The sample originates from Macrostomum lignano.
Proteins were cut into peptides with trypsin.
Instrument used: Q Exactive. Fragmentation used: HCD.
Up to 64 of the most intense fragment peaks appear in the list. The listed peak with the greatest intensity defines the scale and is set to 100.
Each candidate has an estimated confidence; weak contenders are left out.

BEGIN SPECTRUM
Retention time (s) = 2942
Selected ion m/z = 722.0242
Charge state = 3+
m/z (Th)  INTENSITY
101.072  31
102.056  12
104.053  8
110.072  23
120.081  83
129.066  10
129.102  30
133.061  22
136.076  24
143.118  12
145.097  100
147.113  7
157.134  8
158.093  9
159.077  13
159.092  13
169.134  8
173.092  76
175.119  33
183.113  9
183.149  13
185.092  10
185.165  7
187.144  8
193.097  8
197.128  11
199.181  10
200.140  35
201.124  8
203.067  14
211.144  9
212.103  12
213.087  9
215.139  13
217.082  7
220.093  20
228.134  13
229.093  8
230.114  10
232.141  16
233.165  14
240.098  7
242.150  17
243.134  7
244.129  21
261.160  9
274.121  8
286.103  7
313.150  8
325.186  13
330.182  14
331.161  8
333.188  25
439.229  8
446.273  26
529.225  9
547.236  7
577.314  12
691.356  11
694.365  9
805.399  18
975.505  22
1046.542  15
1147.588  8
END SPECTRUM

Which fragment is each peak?
Imm-Q (101.072); Imm-E (102.056); Imm-M (104.053); internal-AG (129.066); a2 (145.097); y1-NH3 (158.093); internal-AS (159.077); b2 (173.092); y1 (175.119); internal-LT-CO (187.144); internal-LT-H2O (197.128); internal-LN-CO (200.140); internal-QT-H2O (212.103); internal-LT (215.139); internal-SE (217.082); internal-LN (228.134); internal-NN (229.093); internal-QT (230.114); y2 (232.141); internal-LQ (242.150); internal-EL (243.134); b3 (244.129); b4-H2O (313.150); b4 (331.161); y3 (333.188); y4 (446.273); b6-H2O (529.225); b6 (547.236); y5 (577.314); y6 (691.356); y7 (805.399); y9 (975.505); y10 (1046.542); y11 (1147.588)

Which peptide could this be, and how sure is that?
TAASSELQQTTAGLNNMLTGR - 0.99